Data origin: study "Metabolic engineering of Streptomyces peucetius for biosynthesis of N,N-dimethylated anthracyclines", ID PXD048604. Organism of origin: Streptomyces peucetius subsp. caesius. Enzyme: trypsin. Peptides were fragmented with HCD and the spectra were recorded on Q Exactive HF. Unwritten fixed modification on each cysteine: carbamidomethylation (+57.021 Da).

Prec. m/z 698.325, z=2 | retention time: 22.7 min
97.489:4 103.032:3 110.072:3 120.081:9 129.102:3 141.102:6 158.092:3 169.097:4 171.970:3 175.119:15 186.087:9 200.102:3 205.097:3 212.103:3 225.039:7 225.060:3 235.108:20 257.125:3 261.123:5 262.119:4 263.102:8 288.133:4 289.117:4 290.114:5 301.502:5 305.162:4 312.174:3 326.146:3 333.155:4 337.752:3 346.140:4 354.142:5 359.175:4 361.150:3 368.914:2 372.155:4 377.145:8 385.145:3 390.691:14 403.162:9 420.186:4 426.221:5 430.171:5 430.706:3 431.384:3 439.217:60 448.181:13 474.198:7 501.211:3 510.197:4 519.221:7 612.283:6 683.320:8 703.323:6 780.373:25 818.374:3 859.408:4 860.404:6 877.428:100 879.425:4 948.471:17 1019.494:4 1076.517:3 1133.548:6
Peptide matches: {"DFGGAAPPAGENHR": "99%"}
Mods: none
Molecular formula: C59H86N20O20
Theoretical neutral mass: 1394.6327 Da
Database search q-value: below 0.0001
Precursor neutral mass: 1394.635 Da
Ions assigned: y(1) at 175.119, y(2) at 312.174, y(3) at 426.221, y(5) at 612.283, y(6) at 683.320, y(7) at 780.373, y(7)^2+ at 390.691, y(8) at 877.428, y(8)^2+ at 439.217, y(9) at 948.471, y(10) at 1019.494, y(11) at 1076.517, y(12) at 1133.548, b(2) at 263.102, b(4) at 377.145, b(5) at 448.181, b(6) at 519.221, y(1)-NH3 at 158.092, y(8)-H2O at 859.408, y(8)-NH3 at 860.404, y(8)-NH3^2+ at 430.706, b(5)-H2O at 430.171, b(6)-H2O at 501.211, a(2) at 235.108, a(5) at 420.186, int. AP-CO at 141.102, int. AP at 169.097, int. GGA at 186.087, int. GAA at 200.102, int. FG at 205.097, int. GGAA at 257.125, int. FGG at 262.119, int. FGGA at 333.155, imm(H) at 110.072, imm(F) at 120.081